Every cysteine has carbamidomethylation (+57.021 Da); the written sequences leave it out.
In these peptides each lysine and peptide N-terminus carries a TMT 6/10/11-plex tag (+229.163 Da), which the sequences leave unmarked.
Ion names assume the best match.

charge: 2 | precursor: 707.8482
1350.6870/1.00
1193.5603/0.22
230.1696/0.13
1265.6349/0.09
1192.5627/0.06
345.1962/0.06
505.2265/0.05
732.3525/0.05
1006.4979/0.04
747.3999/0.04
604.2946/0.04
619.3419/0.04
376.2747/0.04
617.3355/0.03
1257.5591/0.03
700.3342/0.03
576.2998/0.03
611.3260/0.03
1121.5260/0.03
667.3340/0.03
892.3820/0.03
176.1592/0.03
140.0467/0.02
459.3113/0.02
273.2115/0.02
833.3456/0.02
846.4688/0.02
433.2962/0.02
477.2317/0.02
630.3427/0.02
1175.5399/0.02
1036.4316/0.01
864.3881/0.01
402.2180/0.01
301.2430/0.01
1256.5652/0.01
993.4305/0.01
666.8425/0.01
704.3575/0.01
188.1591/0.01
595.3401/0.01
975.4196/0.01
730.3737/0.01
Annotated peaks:
376.2747  y1
345.1962  b1
505.2265  b2
604.2946  b3
732.3525  b4
892.3820  b5
459.3113  y2-CH4SO
619.3419  y3-CH4SO
747.3999  y4-CH4SO
846.4688  y5-CH4SO
1006.4979  y6-CH4SO
975.4196  b6-CH4SO
477.2317  a2
576.2998  a3
704.3575  a4
864.3881  a5
230.1696  cleaved tag
What it could be:
* DCVQCM(ox)K (highly likely)
Intensity explained: 25%
Cleavages seen: 6 of 6
Protein match: Integrin beta (NEMVEDRAFT_v1g80868, A7RGD5)
Location: 624-630
Species: Nematostella vectensis
Order taken from the database: none

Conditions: Sample species: Nematostella vectensis. Sample conditions: material: decellularized mesoglea (extracellular matrix). Digest: trypsin. Data acquired on Q Exactive.